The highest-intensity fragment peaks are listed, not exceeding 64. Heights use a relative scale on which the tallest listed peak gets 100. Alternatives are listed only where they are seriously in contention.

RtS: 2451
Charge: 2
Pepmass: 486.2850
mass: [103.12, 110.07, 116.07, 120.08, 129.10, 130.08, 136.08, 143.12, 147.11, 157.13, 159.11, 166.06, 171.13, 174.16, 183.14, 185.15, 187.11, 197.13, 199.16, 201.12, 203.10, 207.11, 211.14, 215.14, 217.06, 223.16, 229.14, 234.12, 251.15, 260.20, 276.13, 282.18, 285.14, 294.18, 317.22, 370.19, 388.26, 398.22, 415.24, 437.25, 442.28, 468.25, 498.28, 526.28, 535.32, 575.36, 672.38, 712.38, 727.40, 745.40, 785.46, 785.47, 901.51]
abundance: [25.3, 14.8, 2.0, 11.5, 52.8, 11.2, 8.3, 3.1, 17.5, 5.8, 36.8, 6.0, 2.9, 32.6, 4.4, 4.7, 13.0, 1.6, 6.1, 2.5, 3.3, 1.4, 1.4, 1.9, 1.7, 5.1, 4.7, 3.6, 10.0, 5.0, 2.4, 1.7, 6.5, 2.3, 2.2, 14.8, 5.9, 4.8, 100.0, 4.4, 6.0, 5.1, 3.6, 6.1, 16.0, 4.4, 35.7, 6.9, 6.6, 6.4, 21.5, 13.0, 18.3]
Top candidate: SVLHFAGLK (prob. 95%)
Modifications: none
Chemical formula: C46H74N12O11
Theoretical neutral mass: 970.5600 Da
Error: -4.7 ppm
Share of listed intensity explained: 41%
Neutral mass: 970.555 Da
Residues whose order the peaks leave open: S1-V2
Labelled peaks:
| m/z | ion |
|---|---|
| 147.11 | y1+ |
| 260.20 | y2+ |
| 317.22 | y3+ |
| 388.26 | y4+ |
| 535.32 | y5+ |
| 672.38 | y6+ |
| 785.47 | y7+ |
| 187.11 | b2+ |
| 437.25 | b4+ |
| 712.38 | b7+ |
| 129.10 | y1-H2O+ |
| 282.18 | b3-H2O+ |
| 159.11 | a2+ |
| 276.13 | internal FAG |
| 398.22 | internal LHF |
| 110.07 | imm. H |
| 120.08 | imm. F |

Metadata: The protease used was trypsin.